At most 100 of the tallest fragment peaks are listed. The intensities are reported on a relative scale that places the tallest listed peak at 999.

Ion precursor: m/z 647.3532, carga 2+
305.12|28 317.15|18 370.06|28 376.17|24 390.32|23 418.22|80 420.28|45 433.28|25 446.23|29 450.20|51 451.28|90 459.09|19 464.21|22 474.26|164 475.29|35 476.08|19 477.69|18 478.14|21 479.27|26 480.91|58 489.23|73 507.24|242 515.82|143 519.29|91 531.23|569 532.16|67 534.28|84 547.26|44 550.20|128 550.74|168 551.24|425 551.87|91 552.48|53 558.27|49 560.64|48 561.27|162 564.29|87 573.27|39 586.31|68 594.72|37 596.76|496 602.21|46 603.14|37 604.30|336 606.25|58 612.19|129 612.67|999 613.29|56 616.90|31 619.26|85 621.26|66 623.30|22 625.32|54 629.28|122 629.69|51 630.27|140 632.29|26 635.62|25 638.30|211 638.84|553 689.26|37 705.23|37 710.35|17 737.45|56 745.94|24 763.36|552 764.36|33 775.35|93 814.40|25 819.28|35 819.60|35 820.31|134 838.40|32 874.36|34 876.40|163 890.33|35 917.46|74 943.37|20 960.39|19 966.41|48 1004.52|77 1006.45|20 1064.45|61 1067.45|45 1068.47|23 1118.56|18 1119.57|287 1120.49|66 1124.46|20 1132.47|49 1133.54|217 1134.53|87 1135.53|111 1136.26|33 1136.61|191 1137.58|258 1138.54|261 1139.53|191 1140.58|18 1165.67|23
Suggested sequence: [TMTpro]-LTEDLQDR - 95%
Calculated monoisotopic mass: 1292.6897 Da; Explained intensity: 24%; Backbone bonds with an ion: 5 of 7; Species: Streptomyces formicae; Order not fixed by the main ion series: E3-D4, L5-Q6
What each peak is:
* 390.32 = a1
* 418.22 = b1 or y3
* 519.29 = b2
* 531.23 = y4
* 532.16 = y4 M+1
* 629.28 = y5-17
* 630.27 = b3-18
* 638.30 = precursor-18(2+)
* 763.36 = b4
* 764.36 = b4 M+1
* 775.35 = y6
* 876.40 = y7
* 1004.52 = b6
* 1119.57 = b7
* 1120.49 = b7 M+1

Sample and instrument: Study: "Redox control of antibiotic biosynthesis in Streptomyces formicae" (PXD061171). organism=Streptomyces formicae. Conditions of this sample: material: whole-cell biomass; medium: SFM agar; time: 5 days growth. Proteolysis: trypsin. Recorded with CID fragmentation (instrument: Orbitrap Eclipse). Fragments were measured at unit resolution, so match them within 0.5 m/z.